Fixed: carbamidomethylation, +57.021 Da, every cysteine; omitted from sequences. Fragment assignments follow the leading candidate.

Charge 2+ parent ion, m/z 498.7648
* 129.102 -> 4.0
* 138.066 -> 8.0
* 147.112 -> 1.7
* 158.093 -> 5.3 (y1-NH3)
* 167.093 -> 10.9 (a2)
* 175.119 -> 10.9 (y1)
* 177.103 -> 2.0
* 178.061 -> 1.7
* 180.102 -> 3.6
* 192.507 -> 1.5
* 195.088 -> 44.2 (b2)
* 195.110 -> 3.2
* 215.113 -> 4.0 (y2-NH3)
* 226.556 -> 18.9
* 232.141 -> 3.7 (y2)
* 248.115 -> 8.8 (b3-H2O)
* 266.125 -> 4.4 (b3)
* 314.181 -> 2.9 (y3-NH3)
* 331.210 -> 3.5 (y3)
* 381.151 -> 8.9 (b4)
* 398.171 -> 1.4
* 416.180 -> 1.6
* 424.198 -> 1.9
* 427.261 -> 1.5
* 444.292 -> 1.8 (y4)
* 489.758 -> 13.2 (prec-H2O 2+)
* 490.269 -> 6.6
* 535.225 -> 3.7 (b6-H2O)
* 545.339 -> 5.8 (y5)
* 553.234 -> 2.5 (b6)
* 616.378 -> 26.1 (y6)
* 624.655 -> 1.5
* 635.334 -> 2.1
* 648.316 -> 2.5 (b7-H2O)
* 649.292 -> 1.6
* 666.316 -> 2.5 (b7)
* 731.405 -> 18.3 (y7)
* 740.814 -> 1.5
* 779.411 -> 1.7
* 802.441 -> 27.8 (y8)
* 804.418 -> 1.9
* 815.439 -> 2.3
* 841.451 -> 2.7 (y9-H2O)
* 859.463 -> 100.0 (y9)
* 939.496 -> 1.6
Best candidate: HGADATIVGR 99%
PTMs: none | Monoisotopic mass: 995.5148 Da | Precursor mass error: +0.2 ppm | Explained intensity: 81% | Bonds covered: 9 of 9 | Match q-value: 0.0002 | Observed mass: 995.515 Da | Order not shown by the fragments: none

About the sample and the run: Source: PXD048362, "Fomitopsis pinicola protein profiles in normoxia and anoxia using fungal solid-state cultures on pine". This sample is of Fomitopsis pinicola origin. Digested with trypsin. Measurements were performed with Orbitrap Exploris 480 as the instrument.